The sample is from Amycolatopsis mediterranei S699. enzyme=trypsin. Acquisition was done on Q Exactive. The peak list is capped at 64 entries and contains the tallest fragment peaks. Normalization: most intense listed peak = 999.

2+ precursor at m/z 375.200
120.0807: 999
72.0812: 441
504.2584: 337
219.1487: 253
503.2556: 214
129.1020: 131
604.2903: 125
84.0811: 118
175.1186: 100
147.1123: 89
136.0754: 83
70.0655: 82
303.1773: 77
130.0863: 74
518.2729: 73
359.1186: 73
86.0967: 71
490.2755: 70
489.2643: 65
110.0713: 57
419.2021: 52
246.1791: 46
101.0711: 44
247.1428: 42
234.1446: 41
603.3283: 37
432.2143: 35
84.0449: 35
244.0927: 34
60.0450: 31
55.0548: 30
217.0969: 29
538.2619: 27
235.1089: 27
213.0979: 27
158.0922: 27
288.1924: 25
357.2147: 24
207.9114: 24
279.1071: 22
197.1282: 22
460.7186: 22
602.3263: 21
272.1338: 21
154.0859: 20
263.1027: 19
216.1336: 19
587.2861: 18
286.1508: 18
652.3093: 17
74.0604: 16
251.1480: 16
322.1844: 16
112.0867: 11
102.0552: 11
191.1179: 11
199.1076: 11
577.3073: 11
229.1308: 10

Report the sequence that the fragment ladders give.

Precursor m/z = 375.200, charge = 2+, neutral mass = 748.385 Da.

Stepping through the y ions from the C-terminus, beginning from water plus a proton (19.018):
y1 175.1186: +156.1008 = R
y? 303.1773: +128.0587 = a gap (could be Q, or A + G, in either order)
y? 432.2143: +129.0370 = E
y? 503.2556: +71.0413 = A
y? 602.3263: +99.0707 = V
Remainder from the last y ion to MH+: 147.07 = F

Together the steps give FVAE[128.0587 Da]R, with each open stretch written as its mass.

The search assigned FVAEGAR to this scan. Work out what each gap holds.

128.0587 Da is GA, whose residues add up to 128.059.
Calculated mass 748.387 Da; observed 748.385 Da.

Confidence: very strong
Interpreted peaks: 175.1186 [y1]; 303.1773 [y3]; 432.2143 [y4]; 503.2556 [y5]; 602.3263 [y6]; 247.1428 [b2]; 158.0922 [y1-NH3]; 286.1508 [y3-NH3]; 229.1308 [b2-H2O]; 219.1487 [a2]; 72.0812 [V immonium]; 84.0449 [E-H2O immonium]; 102.0552 [E immonium]; 112.0867 [R-NH3 immonium]; 120.0807 [F immonium]